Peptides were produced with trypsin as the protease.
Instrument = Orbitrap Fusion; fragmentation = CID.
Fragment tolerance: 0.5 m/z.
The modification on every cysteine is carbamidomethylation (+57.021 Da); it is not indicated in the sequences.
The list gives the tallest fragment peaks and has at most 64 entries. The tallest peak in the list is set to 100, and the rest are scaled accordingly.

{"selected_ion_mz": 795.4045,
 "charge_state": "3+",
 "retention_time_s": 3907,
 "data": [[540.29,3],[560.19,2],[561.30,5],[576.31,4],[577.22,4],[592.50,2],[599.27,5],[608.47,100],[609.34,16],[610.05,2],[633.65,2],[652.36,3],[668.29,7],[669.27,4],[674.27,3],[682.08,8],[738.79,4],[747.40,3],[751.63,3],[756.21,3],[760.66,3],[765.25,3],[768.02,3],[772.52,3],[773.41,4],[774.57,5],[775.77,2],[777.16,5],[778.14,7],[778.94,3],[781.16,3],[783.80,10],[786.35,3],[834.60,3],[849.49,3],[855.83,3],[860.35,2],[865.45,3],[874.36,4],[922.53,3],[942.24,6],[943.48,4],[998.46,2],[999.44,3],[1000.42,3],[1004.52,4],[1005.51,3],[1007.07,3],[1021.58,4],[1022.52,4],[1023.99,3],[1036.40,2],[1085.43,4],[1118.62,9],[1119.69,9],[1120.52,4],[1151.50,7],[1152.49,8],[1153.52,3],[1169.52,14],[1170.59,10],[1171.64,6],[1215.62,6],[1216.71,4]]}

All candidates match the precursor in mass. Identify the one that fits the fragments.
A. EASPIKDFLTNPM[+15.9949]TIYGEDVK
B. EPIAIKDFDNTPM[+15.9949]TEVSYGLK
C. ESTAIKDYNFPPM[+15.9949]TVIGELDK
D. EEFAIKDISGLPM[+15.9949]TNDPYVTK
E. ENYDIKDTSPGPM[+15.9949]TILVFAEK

ESTAIKDYNFPPM[+15.9949]TVIGELDK, labeled C. The b and y ion matches total 6 for A, 4 for B, 19 for C, 2 for D and 2 for E.

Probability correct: 99%
Peak identities: y11++ (608.47) | b10 (1169.52) | b10 isotope (1170.59) | y10 (1118.62) | b10-NH3 (1152.49) | y12++ (682.08) | y11 (1215.62) | y5 (561.30) | y11 isotope (1216.71) | b9 (1022.52) | y9 (1021.58) | y7 (773.41) | b10-NH3 isotope (1153.52)